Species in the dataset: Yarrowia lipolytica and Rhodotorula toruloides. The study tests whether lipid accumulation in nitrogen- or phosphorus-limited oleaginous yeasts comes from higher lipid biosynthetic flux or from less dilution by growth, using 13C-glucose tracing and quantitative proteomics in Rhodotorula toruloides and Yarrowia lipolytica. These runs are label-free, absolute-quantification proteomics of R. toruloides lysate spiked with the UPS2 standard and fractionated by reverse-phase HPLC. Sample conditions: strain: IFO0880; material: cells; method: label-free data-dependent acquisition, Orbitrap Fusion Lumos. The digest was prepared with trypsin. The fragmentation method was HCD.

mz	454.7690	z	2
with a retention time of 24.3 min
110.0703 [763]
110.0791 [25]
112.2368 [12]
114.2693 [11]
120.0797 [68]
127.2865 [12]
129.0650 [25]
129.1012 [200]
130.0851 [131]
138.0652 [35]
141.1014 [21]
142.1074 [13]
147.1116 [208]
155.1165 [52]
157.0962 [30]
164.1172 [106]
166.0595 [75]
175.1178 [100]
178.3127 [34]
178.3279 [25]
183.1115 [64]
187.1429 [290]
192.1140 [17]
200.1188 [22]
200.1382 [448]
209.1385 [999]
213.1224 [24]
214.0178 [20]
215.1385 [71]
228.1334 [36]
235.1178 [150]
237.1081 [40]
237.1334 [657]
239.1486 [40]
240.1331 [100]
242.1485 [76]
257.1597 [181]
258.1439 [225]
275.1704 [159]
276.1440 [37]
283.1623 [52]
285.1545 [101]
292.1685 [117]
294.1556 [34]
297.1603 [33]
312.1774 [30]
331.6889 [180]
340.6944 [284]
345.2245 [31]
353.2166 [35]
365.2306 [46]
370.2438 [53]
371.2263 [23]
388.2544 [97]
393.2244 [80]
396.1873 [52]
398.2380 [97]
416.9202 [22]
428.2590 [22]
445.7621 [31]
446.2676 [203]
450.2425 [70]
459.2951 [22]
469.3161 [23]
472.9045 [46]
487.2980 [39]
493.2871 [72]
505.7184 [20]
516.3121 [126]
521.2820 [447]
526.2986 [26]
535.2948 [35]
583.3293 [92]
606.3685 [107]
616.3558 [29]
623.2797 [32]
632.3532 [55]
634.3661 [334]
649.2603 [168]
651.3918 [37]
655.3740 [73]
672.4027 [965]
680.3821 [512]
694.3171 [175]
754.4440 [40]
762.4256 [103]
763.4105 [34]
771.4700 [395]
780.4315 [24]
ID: HVGVGALQK (very high)
Elemental formula: C40H69N13O11
Calculated monoisotopic mass: 907.5240 Da
Bonds covered: 8 of 8
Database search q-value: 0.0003
Measured neutral mass: 907.523 Da
Peak annotations: imm. H = 110.0703 | int. GA = 129.0650 | y1-H2O = 129.1012 | y1-NH3 = 130.0851 | y1 = 147.1116 | int. VG = 157.0962 | a2 = 209.1385 | int. VGA = 228.1334 | b2 = 237.1334 | int. LQ = 242.1485 | y2-H2O = 257.1597 | y2-NH3 = 258.1439 | y2 = 275.1704 | b3-H2O = 276.1440 | int. GVGA = 285.1545 | b3 = 294.1556 | a4 = 365.2306 | y3-H2O = 370.2438 | y3-NH3 = 371.2263 | y3 = 388.2544 | b4 = 393.2244 | prec-H2O²⁺ = 445.7621 | b5 = 450.2425 | y4 = 459.2951 | a6 = 493.2871 | y5 = 516.3121 | b6 = 521.2820 | a7 = 606.3685 | b7-H2O = 616.3558 | b7 = 634.3661 | y7-NH3 = 655.3740 | y7 = 672.4027 | y8-NH3 = 754.4440 | b8 = 762.4256 | y8 = 771.4700